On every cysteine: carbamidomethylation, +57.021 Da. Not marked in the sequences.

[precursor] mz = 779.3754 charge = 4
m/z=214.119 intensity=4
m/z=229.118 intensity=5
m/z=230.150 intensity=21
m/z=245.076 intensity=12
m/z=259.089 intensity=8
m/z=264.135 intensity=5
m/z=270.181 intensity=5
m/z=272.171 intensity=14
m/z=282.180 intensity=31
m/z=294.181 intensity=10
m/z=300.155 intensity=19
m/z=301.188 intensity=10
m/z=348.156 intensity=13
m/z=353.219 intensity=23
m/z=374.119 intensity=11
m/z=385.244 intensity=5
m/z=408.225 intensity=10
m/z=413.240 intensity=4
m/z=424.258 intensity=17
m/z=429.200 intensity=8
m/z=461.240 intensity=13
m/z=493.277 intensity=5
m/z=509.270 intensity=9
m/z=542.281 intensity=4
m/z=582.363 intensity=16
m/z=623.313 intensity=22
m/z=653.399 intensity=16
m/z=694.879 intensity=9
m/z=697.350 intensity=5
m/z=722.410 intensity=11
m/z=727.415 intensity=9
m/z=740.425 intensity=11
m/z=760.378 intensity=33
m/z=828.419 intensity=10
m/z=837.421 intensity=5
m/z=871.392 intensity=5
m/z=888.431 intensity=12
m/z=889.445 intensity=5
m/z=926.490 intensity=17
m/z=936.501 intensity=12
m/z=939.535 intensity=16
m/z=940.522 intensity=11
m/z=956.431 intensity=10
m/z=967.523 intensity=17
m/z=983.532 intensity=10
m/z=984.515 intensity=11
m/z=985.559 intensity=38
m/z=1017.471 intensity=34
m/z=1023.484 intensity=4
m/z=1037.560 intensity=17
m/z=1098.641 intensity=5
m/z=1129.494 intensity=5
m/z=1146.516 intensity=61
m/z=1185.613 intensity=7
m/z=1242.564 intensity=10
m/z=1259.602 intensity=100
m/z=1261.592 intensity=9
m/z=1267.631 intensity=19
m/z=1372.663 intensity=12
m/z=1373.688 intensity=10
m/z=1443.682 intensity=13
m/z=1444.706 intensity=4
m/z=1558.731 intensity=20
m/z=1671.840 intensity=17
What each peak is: y(2) = 294.181, y(3) = 408.225, y(4) = 509.270, y(5) = 623.313, y(6) = 760.378, y(7) = 888.431, y(8) = 1017.471, y(9) = 1146.516, y(10) = 1259.602, y(11) = 1372.663, y(13) = 1558.731, y(14) = 1671.840, b(2) = 230.150, b(6) = 582.363, b(7) = 653.399, b(8) = 740.425, b(10) = 926.490, b(11) = 983.532, b(15) = 1443.682, y(7)-NH3 = 871.392, y(9)-NH3 = 1129.494, y(10)-NH3 = 1242.564, b(8)-H2O = 722.410, internal AAA = 214.119, internal LD = 229.118, internal DE = 245.076, internal PLA = 282.180, internal LDA = 300.155, internal PLAA = 353.219, internal DEE = 374.119, internal LDAI = 413.240, internal PLAAA = 424.258, internal ELDA = 429.200
Likeliest peptide: TKPLAAASADGSDEELDAILEEQHNTNFK
Confidence: 99%
Formula: C132H208N36O51
Calculated mass: 3113.4789 Da
Intensity explained: 66%
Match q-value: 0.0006
Species: Verticillium dahliae
Neutral mass: 3113.472 Da

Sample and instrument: Sample species: Verticillium dahliae JR2. The sample: strain: JR2; material: mycelium; medium: potato dextrose medium; time: 72 h growth; extract: GFP-Trap affinity pull-down. The proteins underwent trypsin digestion. Analysis was carried out on Q Exactive HF. Multiply charged fragments may be listed at their singly charged m/z, since the data were charge-deconvoluted.